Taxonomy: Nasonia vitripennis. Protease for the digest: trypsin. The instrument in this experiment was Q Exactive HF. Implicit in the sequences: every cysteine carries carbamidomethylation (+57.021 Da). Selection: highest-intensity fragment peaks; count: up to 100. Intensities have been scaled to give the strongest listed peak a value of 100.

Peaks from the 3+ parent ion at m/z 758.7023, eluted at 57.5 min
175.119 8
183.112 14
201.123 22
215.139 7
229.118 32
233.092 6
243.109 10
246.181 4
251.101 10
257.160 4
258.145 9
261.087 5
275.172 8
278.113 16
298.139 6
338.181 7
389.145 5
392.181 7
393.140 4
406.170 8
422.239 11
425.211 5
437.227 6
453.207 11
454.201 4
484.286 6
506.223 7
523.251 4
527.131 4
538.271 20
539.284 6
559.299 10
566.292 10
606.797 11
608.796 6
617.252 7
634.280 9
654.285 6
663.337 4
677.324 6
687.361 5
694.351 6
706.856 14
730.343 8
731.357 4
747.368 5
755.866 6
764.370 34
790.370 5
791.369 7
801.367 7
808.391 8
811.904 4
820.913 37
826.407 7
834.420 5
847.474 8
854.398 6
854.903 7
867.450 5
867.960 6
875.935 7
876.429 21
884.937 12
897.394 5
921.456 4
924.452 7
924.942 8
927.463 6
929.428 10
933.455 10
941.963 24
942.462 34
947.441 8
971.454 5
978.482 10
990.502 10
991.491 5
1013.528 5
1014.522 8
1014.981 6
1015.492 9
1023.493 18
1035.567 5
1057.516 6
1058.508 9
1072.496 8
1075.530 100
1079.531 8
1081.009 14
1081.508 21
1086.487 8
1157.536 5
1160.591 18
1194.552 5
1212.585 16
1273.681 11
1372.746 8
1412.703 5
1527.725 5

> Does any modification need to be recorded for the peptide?
No.

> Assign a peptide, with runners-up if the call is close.
1. LDYNQIDSLHPGSFQHFQK | 0.99

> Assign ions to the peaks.
* 201.123 = a2
* 229.118 = b2
* 243.109 = internal NQ
* 257.160 = y2-H2O
* 258.145 = y2-NH3
* 275.172 = y2
* 278.113 = internal YN
* 338.181 = internal SLH
* 392.181 = b3
* 393.140 = internal DYN
* 406.170 = internal YNQ
* 422.239 = y3
* 453.207 = internal DSLH
* 506.223 = b4
* 538.271 = y9++
* 559.299 = y4
* 606.797 = y10++
* 617.252 = b5-NH3
* 634.280 = b5
* 663.337 = y11++
* 677.324 = b12++
* 687.361 = y5
* 706.856 = y12++
* 730.343 = b6-NH3
* 747.368 = b6
* 764.370 = y13++
* 811.904 = y14-H2O++
* 820.913 = y14++
* 834.420 = y6
* 875.935 = y15-H2O++
* 876.429 = y15-NH3++
* 884.937 = y15++
* 921.456 = y7
* 933.455 = y16-NH3++
* 941.963 = y16++
* 942.462 = y16++ isotope
* 978.482 = y8
* 1014.981 = y17-NH3++
* 1023.493 = y17++
* 1057.516 = y9-H2O
* 1058.508 = y9-NH3
* 1072.496 = y18-NH3++
* 1075.530 = y9
* 1081.009 = y18++
* 1081.508 = y18++ isotope
* 1212.585 = y10
* 1412.703 = y12
* 1527.725 = y13

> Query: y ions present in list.
y2, y3, y4, y5, y6, y7, y8, y9, y10, y11, y12, y13, y14, y15, y16, y17 and y18.

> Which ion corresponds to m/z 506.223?
Identity of m/z 506.223: b4 - the first 4 residues (LDYN), charge 1+.

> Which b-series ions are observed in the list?
b2, b3, b4, b5, b6 and b12.

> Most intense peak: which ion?
What appears at m/z 1075.530 is y9, namely the last 9 residues (PGSFQHFQK), charge 1+.